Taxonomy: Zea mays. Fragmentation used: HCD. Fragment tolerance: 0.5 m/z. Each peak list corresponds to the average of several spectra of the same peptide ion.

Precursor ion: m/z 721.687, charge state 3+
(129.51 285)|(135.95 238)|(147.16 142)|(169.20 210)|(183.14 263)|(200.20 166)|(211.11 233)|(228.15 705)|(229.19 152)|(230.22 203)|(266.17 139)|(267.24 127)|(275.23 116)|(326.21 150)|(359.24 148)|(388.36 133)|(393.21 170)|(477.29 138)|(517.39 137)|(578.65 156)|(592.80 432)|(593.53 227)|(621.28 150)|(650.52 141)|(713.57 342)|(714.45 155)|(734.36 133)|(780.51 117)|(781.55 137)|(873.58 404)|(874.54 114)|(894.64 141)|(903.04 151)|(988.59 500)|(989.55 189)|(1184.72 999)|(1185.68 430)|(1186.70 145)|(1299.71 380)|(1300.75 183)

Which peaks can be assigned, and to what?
{"y10": 1184.72, "b2": 228.15, "y8": 988.59, "y10^2+": 592.80, "y10 isotope": 1185.68, "y7": 873.58, "y11": 1299.71, "y6": 713.57, "b2-NH3": 211.11, "y8 isotope": 989.55, "y11 isotope": 1300.75, "a2": 200.20, "y6 isotope": 714.45, "y15^2+": 903.04, "b3": 359.24, "y1": 147.16, "y11^2+": 650.52, "y4": 517.39, "y3": 388.36, "b6-NH3": 734.36, "y2": 275.23, "y7 isotope": 874.54}

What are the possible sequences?
* LNMYDNIDPVDC[Carbamidomethyl]PVELKK 0.99

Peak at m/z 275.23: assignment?
The peak at m/z 275.23 is assigned to y2, which represents the last 2 residues (KK), charge 1+.

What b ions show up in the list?
b2 and b3.

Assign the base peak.
At m/z 1184.72: y10, corresponding to the last 10 residues (PVDCPVELKK), charge 1+.

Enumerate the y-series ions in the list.
y1, y2, y3, y4, y6, y7, y8, y10, y11 and y15.